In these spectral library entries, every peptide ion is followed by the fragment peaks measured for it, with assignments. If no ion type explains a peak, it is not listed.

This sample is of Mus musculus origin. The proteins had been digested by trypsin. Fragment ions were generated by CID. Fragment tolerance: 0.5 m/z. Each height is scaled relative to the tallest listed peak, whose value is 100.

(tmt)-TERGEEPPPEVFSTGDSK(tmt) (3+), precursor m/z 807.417
376.24=9.0 = y1
401.81=12.0 = b5++
463.26=43.5 = y2
464.17=11.0 = y2 13C
466.36=51.5 = b6++
578.30=13.6 = y3
635.24=33.9 = y4
636.22=7.8 = y4 13C
676.21=37.7 = b10++
696.98=8.9 = y11++
726.12=84.6 = b11++
736.36=28.1 = y5
737.42=10.2 = y5 13C
745.26=41.1 = y12++
774.35=6.1 = a5
790.28=6.3 = b12-H2O++
799.35=100.0 = b12++
823.31=30.8 = y6
824.37=12.1 = y6 13C
884.94=35.4 = b14-NH3++ or b14-H2O++
893.65=22.0 = b14++
931.32=44.1 = b6
932.35=23.8 = b6 13C
970.43=26.9 = y7
971.47=12.6 = y7 13C
979.88=85.1 = b16++
1028.54=10.2 = b7
1069.53=14.5 = y8
1070.61=5.6 = y8 13C
1295.54=6.1 = y10
1489.59=9.3 = y12
Chance of being right: 0.99